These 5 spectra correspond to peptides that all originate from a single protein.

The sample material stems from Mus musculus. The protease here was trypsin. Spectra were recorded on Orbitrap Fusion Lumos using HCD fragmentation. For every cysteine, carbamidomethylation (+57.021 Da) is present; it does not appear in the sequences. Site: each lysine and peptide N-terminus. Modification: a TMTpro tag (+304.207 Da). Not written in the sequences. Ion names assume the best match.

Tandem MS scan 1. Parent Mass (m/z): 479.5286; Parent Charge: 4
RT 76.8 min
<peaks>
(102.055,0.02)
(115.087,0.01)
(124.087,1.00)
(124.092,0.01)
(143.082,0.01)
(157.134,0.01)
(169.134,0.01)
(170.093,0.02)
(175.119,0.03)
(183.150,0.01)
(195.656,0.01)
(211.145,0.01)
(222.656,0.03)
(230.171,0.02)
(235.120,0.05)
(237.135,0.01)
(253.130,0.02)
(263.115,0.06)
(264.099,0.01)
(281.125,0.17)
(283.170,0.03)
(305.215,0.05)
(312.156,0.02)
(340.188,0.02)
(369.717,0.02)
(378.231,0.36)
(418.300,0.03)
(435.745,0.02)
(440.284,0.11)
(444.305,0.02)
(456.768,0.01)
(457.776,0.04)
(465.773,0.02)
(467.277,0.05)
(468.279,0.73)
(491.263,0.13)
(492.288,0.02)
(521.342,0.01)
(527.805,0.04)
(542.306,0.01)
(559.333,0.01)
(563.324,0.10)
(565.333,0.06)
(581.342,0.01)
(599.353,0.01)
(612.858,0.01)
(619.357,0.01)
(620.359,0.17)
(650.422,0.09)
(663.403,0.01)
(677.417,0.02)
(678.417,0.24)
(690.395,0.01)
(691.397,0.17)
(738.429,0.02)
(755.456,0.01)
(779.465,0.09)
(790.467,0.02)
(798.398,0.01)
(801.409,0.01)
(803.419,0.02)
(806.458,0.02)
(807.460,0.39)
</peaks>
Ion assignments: y1 +R = 175.12, y3 +LR = 444.31, y3(2+) = 222.66, y4 +D = 559.33, y6 +PV = 755.46, y6(2+) = 378.23, y7(2+) +D = 435.75, y8(2+) +L = 492.29, y9(2+) +A = 527.81, y10(2+) +A = 563.32, y11(2+) +V = 612.86, b1 +I = 418.30, b3 +SD = 620.36, b4 +A = 691.40, b5 +V = 790.47, y4-NH3 = 542.31, y6-NH3 = 738.43, y6-NH3(2+) = 369.72, a4 = 663.40, int DPV = 312.16, int PVDLR = 581.34, cleaved tag = 305.22
Putative peptide: ISDAVAALDPVDLRR [99%]

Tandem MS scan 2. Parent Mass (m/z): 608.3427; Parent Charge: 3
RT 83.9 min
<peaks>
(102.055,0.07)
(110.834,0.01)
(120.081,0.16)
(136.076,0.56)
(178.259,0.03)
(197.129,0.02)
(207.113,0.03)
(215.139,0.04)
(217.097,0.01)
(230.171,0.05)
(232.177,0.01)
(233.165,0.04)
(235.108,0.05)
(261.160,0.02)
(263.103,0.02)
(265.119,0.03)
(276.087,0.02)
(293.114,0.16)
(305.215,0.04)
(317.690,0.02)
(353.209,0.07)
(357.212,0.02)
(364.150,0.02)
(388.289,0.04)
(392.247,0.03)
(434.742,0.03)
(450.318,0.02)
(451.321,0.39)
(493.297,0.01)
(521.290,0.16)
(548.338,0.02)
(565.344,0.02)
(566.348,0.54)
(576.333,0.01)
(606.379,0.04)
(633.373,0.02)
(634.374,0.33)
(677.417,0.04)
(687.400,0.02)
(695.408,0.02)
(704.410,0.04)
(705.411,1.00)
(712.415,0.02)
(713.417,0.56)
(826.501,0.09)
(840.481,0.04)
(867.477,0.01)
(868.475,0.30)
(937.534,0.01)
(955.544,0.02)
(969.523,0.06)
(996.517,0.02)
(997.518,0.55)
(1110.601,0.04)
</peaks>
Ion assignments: y1 +K = 451.32, y2 +D = 566.35, y3 +F = 713.42, y3(2+) = 357.21, y4 +I = 826.50, y5 +E = 955.54, b1 +S = 392.25, b2 +E = 521.29, b3 +L = 634.37, b4 +A = 705.41, b5 +Y = 868.48, b6 +E = 997.52, b7 +I = 1110.60, y2-H2O = 548.34, y3-H2O = 695.41, y5-H2O = 937.53, b4-H2O = 687.40, a2 = 493.30, a3 = 606.38, a4 = 677.42, a5 = 840.48, a6 = 969.52, int AY-CO = 207.11, int IF-CO = 233.17, int AY = 235.11, int IF = 261.16, int FD = 263.10, int YE-CO = 265.12, int YE = 293.11, int AYE = 364.15, E immonium = 102.06, F immonium = 120.08, Y immonium = 136.08, cleaved tag = 305.22
Putative peptide: SELAYEIFDK [99%]

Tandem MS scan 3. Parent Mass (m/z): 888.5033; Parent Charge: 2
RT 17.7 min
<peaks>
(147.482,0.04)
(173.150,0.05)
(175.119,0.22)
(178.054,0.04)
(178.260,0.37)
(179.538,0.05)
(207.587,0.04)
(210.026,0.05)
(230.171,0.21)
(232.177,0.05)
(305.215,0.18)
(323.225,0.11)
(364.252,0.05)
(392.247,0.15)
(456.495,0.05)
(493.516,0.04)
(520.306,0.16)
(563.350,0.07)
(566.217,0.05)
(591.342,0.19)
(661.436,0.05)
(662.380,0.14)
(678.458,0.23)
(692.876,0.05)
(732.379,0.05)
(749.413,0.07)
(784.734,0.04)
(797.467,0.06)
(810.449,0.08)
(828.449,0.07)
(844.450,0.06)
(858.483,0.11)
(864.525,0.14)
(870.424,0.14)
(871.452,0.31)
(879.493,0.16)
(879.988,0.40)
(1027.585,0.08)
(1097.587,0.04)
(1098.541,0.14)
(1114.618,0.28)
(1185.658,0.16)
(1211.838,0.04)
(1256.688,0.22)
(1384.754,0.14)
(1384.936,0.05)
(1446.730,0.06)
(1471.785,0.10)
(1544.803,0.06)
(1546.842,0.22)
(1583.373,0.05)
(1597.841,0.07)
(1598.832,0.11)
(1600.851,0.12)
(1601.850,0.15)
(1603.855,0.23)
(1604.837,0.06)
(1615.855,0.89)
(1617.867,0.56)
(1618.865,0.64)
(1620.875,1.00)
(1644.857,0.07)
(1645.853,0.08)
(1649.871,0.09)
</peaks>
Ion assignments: y1 +R = 175.12, y3 +AK = 678.46, y5 +GE = 864.53, y6 +Y = 1027.59, y7 +S = 1114.62, y8 +A = 1185.66, y9 +A = 1256.69, y10 +Q = 1384.75, y10(2+) = 692.88, b1 +S = 392.25, b2 +Q = 520.31, b3 +A = 591.34, b4 +A = 662.38, b5 +S = 749.41, b8 +YGE = 1098.54, y3-NH3 = 661.44, y7-NH3 = 1097.59, b5-NH3 = 732.38, a1 = 364.25, a3 = 563.35, prec-H2O(2+) = 879.49, prec-NH3(2+) = 879.99, cleaved tag = 305.22
Putative peptide: SQAASYGEAKR [99%]

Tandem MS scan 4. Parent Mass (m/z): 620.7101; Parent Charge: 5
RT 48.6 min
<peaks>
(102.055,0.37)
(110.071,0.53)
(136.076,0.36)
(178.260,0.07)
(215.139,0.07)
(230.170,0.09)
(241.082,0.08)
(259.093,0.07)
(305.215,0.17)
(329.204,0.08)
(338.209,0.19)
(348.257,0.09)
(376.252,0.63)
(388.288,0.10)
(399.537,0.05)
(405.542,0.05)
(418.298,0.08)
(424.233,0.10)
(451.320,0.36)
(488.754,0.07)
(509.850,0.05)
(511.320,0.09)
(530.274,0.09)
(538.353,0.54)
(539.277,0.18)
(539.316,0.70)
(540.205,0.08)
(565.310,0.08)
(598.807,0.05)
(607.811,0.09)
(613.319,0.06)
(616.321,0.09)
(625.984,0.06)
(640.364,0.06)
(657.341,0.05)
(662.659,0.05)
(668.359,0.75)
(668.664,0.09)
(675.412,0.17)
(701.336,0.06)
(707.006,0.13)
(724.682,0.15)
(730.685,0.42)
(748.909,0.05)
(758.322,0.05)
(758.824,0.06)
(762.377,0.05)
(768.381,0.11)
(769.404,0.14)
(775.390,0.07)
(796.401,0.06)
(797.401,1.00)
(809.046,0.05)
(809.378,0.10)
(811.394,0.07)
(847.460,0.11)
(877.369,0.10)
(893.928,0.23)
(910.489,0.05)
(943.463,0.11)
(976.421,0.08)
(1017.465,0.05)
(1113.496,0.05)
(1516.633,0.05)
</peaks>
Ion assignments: y1 +K = 451.32, y2 +S = 538.35, y3 +H = 675.41, y3(2+) = 338.21, y5 +GD = 847.46, y5(2+) = 424.23, y6(2+) +E = 488.75, y7(2+) +T = 539.28, y8(2+) +H = 607.81, y8(3+) = 405.54, y9(2+) +V = 657.34, y14(3+) = 668.66, y15(3+) +D = 707.01, y16(3+) +A = 730.69, y17(3+) +I = 768.38, y18(3+) +E = 811.39, b1 +A = 376.25, b2 +Y = 539.32, b3 +E = 668.36, b4 +E = 797.40, b5 +I = 910.49, b12(2+) = 893.93, b13(2+) +V = 943.46, b18(3+) = 809.05, y3-H2O(2+) = 329.20, y7-H2O(2+) = 530.27, y8-H2O(2+) = 598.81, a1 = 348.26, a2 = 511.32, a3 = 640.36, a4 = 769.40, int EE-H2O = 241.08, int EE = 259.09, E immonium = 102.06, H immonium = 110.07, Y immonium = 136.08, cleaved tag = 305.22, b18(3+) iso1 = 809.38
Putative peptide: AYEEIADEERFEVHTEGDHSK [99%]

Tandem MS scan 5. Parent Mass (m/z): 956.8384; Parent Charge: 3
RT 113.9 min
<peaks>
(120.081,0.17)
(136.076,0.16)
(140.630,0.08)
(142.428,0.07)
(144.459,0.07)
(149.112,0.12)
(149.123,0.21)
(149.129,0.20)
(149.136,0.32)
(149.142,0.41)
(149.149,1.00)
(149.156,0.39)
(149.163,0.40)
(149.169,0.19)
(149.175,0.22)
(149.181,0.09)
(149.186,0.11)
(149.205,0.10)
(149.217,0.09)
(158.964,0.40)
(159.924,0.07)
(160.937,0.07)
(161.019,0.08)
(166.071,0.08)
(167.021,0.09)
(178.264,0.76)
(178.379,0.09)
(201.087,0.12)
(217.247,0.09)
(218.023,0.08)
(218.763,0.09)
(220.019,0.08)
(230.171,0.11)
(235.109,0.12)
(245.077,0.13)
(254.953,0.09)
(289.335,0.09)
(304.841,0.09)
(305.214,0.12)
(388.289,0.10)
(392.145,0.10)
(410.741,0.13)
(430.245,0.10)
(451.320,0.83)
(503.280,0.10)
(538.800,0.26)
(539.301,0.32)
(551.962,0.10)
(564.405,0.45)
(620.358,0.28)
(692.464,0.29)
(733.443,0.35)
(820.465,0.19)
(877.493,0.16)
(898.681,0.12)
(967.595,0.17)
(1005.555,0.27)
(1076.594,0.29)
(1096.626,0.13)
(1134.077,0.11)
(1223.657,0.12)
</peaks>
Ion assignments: y1 +K = 451.32, y2 +L = 564.41, y3 +Q = 692.46, y5 +FQ = 967.60, y6 +E = 1096.63, b3 +SLD = 620.36, b4 +L = 733.44, b6 +SG = 877.49, b7 +Q = 1005.56, b8 +A = 1076.59, b9 +F = 1223.66, int FDE = 392.15, F immonium = 120.08, Y immonium = 136.08, cleaved tag = 305.21
Putative peptide: SLDLSGQAFDEAYAEFQQLK [99%]

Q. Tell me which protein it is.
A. Myomesin 2 (Myom2, Q14BI5).

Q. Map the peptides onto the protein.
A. SQAASYGEAKR (91-101), ISDAVAALDPVDLRR (471-485), AYEEIADEERFEVHTEGDHSK (946-966), SELAYEIFDK (1020-1029), SLDLSGQAFDEAYAEFQQLK (1315-1334).

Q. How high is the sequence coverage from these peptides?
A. Coverage by residue: 77 of 1463 (5%).